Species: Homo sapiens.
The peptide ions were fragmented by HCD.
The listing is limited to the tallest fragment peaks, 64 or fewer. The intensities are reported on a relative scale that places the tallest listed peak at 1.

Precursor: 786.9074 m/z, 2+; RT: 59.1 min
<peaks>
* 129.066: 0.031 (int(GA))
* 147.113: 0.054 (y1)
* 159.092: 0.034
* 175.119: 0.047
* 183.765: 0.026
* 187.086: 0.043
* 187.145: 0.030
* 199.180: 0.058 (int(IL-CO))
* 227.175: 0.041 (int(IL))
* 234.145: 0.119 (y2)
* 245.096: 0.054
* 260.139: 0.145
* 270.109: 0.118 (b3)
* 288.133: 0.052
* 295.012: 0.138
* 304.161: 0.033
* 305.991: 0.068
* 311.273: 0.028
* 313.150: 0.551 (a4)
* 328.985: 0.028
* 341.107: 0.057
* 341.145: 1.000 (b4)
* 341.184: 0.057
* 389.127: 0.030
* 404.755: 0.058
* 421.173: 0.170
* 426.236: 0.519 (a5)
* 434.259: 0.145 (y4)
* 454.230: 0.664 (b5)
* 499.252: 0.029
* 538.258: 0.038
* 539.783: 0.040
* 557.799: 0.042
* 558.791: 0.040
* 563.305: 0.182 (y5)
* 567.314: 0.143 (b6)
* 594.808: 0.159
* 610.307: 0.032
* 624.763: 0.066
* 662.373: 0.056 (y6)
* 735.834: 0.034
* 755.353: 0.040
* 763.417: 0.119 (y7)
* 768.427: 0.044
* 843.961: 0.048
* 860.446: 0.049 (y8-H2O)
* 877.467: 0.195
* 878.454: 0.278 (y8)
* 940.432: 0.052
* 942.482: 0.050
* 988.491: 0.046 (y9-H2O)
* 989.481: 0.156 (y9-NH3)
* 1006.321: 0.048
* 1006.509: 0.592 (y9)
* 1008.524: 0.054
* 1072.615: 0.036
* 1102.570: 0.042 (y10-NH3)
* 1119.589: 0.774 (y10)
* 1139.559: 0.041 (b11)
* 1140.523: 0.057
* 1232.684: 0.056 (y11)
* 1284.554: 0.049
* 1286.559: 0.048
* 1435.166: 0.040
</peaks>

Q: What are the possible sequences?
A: [-17.0265]-QTGAILQDTVESLSK
Reliability: 0.99

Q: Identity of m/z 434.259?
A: The m/z 434.259 peak is y4, meaning the last 4 residues (SLSK), charge 1+.